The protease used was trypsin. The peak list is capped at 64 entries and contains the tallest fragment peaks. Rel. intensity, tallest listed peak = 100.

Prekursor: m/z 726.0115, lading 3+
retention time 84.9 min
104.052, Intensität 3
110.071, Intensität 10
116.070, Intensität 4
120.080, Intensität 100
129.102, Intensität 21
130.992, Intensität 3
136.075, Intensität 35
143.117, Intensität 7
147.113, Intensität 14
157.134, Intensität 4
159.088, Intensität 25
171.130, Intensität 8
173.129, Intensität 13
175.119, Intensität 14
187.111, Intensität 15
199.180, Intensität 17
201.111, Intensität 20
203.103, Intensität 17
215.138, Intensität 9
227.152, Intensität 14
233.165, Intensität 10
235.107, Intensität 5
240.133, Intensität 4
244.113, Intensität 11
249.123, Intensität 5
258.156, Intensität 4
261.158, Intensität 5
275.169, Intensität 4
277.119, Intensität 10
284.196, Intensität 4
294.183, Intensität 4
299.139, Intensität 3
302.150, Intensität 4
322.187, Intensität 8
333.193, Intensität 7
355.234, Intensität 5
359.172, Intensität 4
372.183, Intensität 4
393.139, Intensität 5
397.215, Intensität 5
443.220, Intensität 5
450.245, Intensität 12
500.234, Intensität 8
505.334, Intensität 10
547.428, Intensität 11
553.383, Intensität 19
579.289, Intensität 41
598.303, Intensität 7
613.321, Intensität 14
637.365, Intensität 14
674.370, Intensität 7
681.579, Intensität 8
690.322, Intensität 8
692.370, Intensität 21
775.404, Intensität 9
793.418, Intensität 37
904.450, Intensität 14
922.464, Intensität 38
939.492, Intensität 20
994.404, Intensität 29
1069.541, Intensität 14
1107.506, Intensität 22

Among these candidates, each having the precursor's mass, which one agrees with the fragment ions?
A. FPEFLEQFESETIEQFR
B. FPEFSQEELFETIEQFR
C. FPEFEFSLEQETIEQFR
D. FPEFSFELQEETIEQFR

Option B: FPEFSQEELFETIEQFR. b and y ions matched to peaks: 8 for A, 11 for B, 8 for C and 8 for D.

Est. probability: 0.98
Peak annotations: imm F 120.080 | y1 175.119 | int. TI 215.138 | int. LF-28 233.165 | int. FS 235.107 | int. EF-28 249.123 | int. LF 261.158 | int. EF 277.119 | y2 322.187 | y6^2+ 397.215 | y3 450.245 | int. QEEL 500.234 | y4 579.289 | y5-18 674.370 | y5 692.370 | y6-18 775.404 | y6 793.418 | y7-18 904.450 | y7 922.464 | b8 994.404 | y8 1069.541 | b9 1107.506